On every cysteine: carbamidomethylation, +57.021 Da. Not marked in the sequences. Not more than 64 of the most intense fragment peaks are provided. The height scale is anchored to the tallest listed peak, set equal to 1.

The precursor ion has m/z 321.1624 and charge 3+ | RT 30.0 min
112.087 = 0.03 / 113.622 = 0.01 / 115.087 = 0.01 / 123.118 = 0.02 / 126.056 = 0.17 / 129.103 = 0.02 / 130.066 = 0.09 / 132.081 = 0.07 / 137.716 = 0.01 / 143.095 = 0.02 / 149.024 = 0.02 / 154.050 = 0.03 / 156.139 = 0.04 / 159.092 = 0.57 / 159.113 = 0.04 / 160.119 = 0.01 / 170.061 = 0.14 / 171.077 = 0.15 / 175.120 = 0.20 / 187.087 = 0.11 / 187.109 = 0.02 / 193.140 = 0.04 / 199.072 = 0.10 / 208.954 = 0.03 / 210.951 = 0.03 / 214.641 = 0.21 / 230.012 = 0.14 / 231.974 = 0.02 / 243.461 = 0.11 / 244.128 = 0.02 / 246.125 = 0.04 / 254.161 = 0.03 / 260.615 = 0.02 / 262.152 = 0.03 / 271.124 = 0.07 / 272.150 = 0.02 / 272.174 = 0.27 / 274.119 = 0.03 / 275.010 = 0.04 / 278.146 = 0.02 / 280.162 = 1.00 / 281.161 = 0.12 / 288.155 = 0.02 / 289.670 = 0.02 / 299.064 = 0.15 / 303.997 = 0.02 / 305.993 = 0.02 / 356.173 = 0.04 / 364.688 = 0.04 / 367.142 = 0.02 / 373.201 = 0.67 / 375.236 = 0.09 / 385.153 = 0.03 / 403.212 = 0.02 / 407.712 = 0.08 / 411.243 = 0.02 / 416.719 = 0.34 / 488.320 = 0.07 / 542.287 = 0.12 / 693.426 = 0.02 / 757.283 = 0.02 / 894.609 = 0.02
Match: ESWMRPR [0.99]
Precursor error: +5.6 ppm
Explained intensity: 63%
Source protein: Epidermal growth factor receptor kinase substrate 8-like protein 2 (EPS8L2, Q9H6S3)
Order not shown by the fragments: none
Annotation: 112.09 is Imm-R-NH3 | 159.09 is Imm-W | 175.12 is y1 | 187.11 is y4^3 | 199.07 is b2-H2O | 214.64 is y3^2 | 246.13 is int SW-CO | 254.16 is y2-H2O | 272.17 is y2 | 274.12 is int SW | 278.15 is y6^3 | 280.16 is y4^2 | 364.69 is y5-NH3^2 | 373.20 is y5^2 | 385.15 is b3-H2O | 407.71 is y6-H2O^2 | 411.24 is y3-NH3 | 416.72 is y6^2 | 542.29 is y4-NH3

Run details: organism=Homo sapiens. The spectra were recorded with HCD fragmentation.